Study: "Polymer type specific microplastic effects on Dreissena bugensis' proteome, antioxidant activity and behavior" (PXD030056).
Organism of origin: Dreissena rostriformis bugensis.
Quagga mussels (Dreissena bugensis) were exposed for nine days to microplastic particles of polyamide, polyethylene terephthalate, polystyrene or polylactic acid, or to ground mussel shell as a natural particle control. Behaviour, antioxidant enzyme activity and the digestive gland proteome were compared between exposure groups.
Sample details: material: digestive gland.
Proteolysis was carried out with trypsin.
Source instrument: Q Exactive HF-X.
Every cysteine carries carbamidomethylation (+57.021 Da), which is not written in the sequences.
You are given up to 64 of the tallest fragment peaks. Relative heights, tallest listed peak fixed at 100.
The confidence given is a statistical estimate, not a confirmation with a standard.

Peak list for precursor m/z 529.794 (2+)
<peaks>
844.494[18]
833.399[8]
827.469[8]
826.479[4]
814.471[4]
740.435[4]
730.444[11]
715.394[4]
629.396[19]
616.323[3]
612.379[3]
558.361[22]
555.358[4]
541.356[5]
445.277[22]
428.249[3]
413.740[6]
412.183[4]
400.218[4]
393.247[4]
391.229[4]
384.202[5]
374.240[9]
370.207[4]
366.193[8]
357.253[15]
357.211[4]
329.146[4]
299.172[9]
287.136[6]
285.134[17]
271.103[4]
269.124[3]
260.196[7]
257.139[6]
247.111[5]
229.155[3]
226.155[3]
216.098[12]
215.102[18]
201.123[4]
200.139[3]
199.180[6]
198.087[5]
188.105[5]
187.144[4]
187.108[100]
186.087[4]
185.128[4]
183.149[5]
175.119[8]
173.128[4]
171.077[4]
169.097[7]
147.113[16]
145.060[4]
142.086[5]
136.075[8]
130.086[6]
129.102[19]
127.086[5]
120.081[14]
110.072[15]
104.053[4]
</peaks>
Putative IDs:
1. DVNTAIANIK - very strong
Modified residues: none | Formula: C45H79N13O16 | Theoretical neutral mass: 1057.5768 Da | Intensity explained: 63% | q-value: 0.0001 | Protein: Tubulin alpha chain (DPMN_016616, A0A9D4S6Q2)
Fragment annotation:
187.108 a2
445.277 y4
558.361 y5
629.396 y6
129.102 y1-H2O
844.494 y8
215.102 b2
147.113 y1
216.098 internal NT
730.444 y7
374.240 y3
299.172 internal IAN
827.469 y8-NH3
260.196 y2
130.086 y1-NH3
287.136 internal NTA
413.740 y8-H2O^2+
188.105 internal NT-CO
198.087 internal NT-H2O
186.087 internal AN
826.479 y8-H2O
370.207 internal AIAN
412.183 b4-H2O
329.146 b3
185.128 internal AI
357.211 y3-NH3
400.218 internal NTAI
269.124 internal NTA-H2O
428.249 y4-NH3